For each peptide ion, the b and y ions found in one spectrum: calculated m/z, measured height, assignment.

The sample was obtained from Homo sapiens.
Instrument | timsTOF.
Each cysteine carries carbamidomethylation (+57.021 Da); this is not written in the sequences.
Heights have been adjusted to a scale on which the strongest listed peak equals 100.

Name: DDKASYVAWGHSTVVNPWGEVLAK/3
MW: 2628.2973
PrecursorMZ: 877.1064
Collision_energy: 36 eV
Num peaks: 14
430.193 23 b4
430.302 88 y4
615.781 63 b11(2+)
616.366 39 y6
659.297 62 b12(2+)
709.820 80 b13(2+)
768.912 84 y14(2+)
779.357 100 b7
808.889 98 b15(2+)
899.499 47 y8
1013.541 37 y9
1057.047 92 y19(2+)
1100.563 62 y20(2+)
1112.610 13 y10

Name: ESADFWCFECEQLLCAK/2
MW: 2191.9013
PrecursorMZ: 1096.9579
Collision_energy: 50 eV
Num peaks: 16
378.181 100 y3
403.146 55 b4
491.265 20 y4
550.214 30 b5
604.349 40 y5
732.407 32 y6
736.294 45 b6
861.450 52 y7
896.324 20 b7
1021.481 55 y8
1150.523 31 y9
1172.435 49 b9
1297.592 24 y10
1457.622 34 y11
1461.509 18 b11
1643.702 32 y12

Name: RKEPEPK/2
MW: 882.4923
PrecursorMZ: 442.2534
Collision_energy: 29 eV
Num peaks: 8
244.166 100 y2
414.246 63 b3
470.261 8 y4
511.299 57 b4
599.304 9 y5
640.341 60 b5
727.398 21 y6
737.394 39 b6

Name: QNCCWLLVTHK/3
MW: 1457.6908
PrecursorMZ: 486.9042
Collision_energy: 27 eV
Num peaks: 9
284.172 100 y2
385.219 78 y3
484.288 58 y4
563.170 70 b4
597.372 74 y5
710.456 85 y6
749.249 64 b5
862.333 34 b6
1056.566 9 y8

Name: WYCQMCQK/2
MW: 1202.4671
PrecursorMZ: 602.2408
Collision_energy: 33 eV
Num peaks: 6
435.202 100 y3
510.181 55 b3
566.242 39 y4
694.301 8 y5
854.332 62 y6
1017.395 21 y7

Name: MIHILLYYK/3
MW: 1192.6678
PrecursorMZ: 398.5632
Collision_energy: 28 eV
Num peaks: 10
310.176 78 y2
382.191 99 b3
473.239 100 y3
475.279 74 y7(2+)
495.275 60 b4
586.324 28 y4
608.359 59 b5
699.408 85 y5
812.492 21 y6
949.551 71 y7

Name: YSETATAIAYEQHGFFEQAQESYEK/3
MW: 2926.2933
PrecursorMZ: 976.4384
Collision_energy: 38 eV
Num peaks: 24
251.103 42 b2
481.193 66 b4
526.251 97 y4
552.230 92 b5
556.249 45 y9(2+)
629.783 79 y10(2+)
653.278 29 b6
655.293 55 y5
724.315 81 b7
783.352 70 y6
908.436 14 b9
928.908 52 y15(2+)
973.434 42 b17(2+)
982.448 50 y8
1010.440 100 y16(2+)
1045.958 59 y17(2+)
1102.500 58 y18(2+)
1111.490 53 y9
1138.019 75 y19(2+)
1188.543 60 y20(2+)
1200.542 32 b11
1224.061 41 y21(2+)
1274.585 8 y22(2+)
1339.106 29 y23(2+)

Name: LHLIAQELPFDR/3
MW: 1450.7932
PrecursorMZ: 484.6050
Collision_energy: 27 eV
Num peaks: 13
251.150 22 b2
267.637 42 y4(2+)
338.711 57 b6(2+)
364.234 40 b3
437.214 9 y3
477.318 17 b4
534.267 100 y4
548.355 33 b5
647.351 19 y5
676.414 29 b6
776.394 40 y6
805.457 18 b7
904.452 16 y7

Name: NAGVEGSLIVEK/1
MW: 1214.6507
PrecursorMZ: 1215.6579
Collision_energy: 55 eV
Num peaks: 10
375.224 91 y3
488.308 49 y4
615.273 100 b7
688.424 48 y6
728.357 64 b8
841.441 38 b9
874.488 44 y8
940.510 65 b10
1030.578 12 y10
1069.552 91 b11

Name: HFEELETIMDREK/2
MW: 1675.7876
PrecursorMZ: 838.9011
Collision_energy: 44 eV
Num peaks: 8
414.177 75 b3
432.257 100 y3
543.220 59 b4
547.283 58 y4
1021.498 49 y8
1130.519 21 b9
1134.582 67 y9
1263.625 70 y10